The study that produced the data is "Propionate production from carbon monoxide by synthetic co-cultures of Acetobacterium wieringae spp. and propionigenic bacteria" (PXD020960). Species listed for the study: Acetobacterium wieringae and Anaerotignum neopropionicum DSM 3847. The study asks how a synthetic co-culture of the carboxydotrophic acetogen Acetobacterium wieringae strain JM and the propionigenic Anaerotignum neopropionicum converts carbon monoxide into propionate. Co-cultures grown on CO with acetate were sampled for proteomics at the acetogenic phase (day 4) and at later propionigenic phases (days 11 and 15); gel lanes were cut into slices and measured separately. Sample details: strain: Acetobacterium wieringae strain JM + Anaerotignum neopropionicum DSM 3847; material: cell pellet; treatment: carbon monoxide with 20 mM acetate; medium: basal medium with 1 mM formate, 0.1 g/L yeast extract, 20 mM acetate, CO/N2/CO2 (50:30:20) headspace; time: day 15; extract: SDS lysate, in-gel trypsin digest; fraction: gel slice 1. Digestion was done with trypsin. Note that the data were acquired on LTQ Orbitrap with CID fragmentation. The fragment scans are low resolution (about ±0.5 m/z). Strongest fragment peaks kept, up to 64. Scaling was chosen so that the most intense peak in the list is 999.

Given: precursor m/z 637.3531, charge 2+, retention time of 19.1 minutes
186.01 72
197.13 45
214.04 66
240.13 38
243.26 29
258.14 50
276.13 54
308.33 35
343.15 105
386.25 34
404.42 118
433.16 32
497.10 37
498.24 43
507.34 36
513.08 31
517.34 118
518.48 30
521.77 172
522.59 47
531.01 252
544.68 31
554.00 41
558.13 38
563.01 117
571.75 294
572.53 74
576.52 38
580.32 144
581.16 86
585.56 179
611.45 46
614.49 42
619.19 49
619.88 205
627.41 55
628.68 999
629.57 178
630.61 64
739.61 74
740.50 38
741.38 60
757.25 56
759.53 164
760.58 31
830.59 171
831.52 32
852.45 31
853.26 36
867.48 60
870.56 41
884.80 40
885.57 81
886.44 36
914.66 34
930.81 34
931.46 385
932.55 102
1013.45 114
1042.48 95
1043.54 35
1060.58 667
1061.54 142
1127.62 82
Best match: NVETAEIIKEK (confidence 0.99)
PTMs: none
Chemical formula: C55H96N14O20
Calculated monoisotopic mass: 1272.6925 Da
Share of listed intensity explained: 62%
Bonds covered: 9 of 10
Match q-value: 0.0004
Protein match: R-phenyllactate dehydratase subunit alpha (fldB, A0A136WE19)
Location: 370-380
Protein's organism: Anaerotignum neopropionicum
Cleavage: one end was not made by the enzyme
Residues whose order the peaks leave open: E6-I7
Assigned peaks:
197.13,b2-NH3
214.04,b2
258.14,y2-H2O
276.13,y2
343.15,b3
386.25,y3-H2O
404.42,y3
498.24,b5-NH3
517.34,y4
518.48,y4 iso1
521.77,y9-H2O^2
531.01,y9^2
580.32,y10^2
628.68,precursor-H2O^2
741.38,y6-H2O
757.25,b7
759.53,y6
760.58,y6 iso1
830.59,y7
831.52,y7 iso1
852.45,b8-H2O
870.56,b8
931.46,y8
932.55,y8 iso1
1060.58,y9
1061.54,y9 iso1
1127.62,b10